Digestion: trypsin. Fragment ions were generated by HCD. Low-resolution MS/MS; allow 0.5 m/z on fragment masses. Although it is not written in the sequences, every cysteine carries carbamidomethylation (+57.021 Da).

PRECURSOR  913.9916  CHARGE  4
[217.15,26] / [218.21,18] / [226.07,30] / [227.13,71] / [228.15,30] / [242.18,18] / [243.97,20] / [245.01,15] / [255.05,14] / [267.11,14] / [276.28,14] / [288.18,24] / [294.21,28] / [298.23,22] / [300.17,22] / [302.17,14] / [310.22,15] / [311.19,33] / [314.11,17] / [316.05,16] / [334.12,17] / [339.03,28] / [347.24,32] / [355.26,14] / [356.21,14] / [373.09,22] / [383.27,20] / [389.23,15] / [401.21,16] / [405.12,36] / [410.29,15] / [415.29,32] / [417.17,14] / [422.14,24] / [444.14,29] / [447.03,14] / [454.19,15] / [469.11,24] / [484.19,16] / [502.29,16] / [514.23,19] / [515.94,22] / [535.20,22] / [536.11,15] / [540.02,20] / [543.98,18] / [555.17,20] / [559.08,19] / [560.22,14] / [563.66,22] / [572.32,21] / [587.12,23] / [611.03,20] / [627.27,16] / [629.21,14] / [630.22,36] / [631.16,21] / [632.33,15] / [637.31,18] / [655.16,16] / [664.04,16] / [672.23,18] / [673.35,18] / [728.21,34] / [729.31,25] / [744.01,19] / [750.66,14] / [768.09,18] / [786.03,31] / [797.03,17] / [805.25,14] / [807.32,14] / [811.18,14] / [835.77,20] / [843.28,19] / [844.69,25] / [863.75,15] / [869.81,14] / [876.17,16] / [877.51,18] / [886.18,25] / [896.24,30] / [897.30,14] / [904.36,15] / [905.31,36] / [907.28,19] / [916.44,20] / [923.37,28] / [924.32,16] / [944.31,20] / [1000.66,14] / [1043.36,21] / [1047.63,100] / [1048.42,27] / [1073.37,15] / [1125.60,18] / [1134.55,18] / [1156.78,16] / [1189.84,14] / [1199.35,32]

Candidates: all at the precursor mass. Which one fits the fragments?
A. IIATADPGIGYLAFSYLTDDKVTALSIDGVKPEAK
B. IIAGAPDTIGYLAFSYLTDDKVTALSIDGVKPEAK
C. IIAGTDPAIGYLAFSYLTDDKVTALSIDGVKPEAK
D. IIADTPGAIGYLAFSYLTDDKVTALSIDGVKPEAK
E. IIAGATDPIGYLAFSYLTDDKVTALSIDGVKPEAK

IIADTPGAIGYLAFSYLTDDKVTALSIDGVKPEAK, option D. Matching the b and y ions to the spectrum gives 20 for A, 21 for B, 21 for C, 23 for D and 21 for E.

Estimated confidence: 99%
Interpreted peaks: 347.24 is y3; 444.14 is y4; 572.32 is y5; 728.21 is y7; 843.28 is y8; 1043.36 is y10; 1156.78 is y11; 1000.66 is y19^2; 1125.60 is y21^2; 1199.35 is y22^2; 1047.63 is y30^3; 227.13 is b2; 298.23 is b3; 514.23 is b5